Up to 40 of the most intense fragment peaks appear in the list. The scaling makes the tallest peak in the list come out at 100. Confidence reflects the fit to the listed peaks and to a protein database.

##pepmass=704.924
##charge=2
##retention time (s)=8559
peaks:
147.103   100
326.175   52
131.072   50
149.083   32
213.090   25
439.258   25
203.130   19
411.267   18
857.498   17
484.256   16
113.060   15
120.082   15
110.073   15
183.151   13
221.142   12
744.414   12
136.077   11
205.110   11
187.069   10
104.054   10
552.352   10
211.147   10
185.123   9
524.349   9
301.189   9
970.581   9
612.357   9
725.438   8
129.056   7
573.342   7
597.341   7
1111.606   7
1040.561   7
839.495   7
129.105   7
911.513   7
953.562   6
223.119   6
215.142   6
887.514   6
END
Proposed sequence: LPDLIIFLHTLN
Estimated probability: 0.99
Other contenders: none
PTMs: none; Formula: C68H109N15O17; Share of listed intensity explained: 35%; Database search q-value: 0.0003; Protein: Small ribosomal subunit protein uS2m (MRPS2, Q9Y399); Residues whose order the peaks leave open: L1-P2, H9-N12
Assignments: y4+ 484.26, y5+ 597.34, y6+ 744.41, y7+ 857.50, y8+ 970.58, b2+ 211.15, b3+ 326.18, b4+ 439.26, y8-NH3+ 953.56, b10-H2O++ 573.34, a2+ 183.15, a4+ 411.27, immonium H 110.07, immonium F 120.08

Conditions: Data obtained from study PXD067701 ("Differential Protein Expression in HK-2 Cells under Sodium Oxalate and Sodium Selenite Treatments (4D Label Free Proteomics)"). This sample is of Homo sapiens origin. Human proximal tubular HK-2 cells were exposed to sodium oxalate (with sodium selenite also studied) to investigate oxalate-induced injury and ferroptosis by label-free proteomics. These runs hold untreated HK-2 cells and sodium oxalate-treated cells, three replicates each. Recorded for this sample: strain: HK-2; material: cells. The proteins had been digested by trypsin. The instrument was Q Exactive, and the fragmentation method was HCD.